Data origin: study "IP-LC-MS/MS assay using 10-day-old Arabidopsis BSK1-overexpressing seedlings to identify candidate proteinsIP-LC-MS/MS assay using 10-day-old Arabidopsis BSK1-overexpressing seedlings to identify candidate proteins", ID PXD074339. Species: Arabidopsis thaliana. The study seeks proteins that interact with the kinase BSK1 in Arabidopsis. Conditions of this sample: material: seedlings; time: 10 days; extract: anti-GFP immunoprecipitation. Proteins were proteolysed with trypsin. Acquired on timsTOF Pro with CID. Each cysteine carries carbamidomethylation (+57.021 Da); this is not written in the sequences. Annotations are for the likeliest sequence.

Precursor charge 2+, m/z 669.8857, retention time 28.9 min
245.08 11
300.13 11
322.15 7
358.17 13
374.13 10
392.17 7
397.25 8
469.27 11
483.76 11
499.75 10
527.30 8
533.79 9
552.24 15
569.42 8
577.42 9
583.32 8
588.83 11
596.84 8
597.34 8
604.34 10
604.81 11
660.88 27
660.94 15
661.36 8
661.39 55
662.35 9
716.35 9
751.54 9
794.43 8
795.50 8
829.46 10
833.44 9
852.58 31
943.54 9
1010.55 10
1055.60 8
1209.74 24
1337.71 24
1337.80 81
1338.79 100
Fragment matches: {"397.25": "y3", "751.54": "y6", "852.58": "y7", "1209.74": "y10", "716.35": "b6", "1055.60": "b9", "596.84": "b10^2", "660.88": "precursor-18^2", "661.36": "precursor-17^2", "597.34": "b10^2 iso1"}
Likeliest peptide: ELDETKIILHK
Confidence in the match: very strong
Elemental formula: C60H103N15O19 | Theoretical neutral mass: 1337.7555 Da | Precursor error: +1.0 ppm | Share of listed intensity explained: 21% | Bond coverage: 7 of 10 | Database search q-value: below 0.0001 | Measured neutral mass: 1337.757 Da | Order not shown by the fragments: L2-E4